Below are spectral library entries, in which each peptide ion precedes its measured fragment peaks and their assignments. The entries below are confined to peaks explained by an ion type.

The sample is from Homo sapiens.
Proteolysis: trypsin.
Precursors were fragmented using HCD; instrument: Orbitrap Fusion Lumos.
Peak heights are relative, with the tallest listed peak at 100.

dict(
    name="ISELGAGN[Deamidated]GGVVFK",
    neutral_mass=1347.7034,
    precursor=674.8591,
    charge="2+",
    x=np.array([120.080,129.101,147.112,173.127,183.111,199.070,201.121,217.081,294.179,312.153,330.164,387.185,393.246,443.246,606.357,721.384,778.403,849.439,906.460,956.458,1019.544,1130.581,1148.583,1149.587,1235.609,1236.621]),
    I=np.array([7,5,5,9,8,5,13,7,12,41,40,8,8,5,12,17,51,29,100,5,23,3,12,13,9,11]),
    annotation=["imm. F","y1-H2O","y1","a2","b2-H2O","internal-SE-H2O","b2","internal-SE","y2","b3-H2O","b3","internal-SELG","y3","b4","y6","y7","y8","y9","y10","b11","y11","y12-H2O","y12","y12+i","y13","y13+i"]
)
Confidence: 0.99

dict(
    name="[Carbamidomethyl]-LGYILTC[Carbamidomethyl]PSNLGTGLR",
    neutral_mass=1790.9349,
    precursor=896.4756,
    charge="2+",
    x=np.array([175.118,228.133,391.196,476.283,503.289,504.280,617.368,700.399,914.501,1074.531,1175.576,1288.659,1401.746,1621.832]),
    I=np.array([14,53,83,11,10,50,12,11,85,73,100,95,41,10]),
    annotation=["y1","b2","b3","a4","y5","b4","b5","b6-H2O","y9","y10","y11","y12","y13","y15"]
)
Confidence: 0.85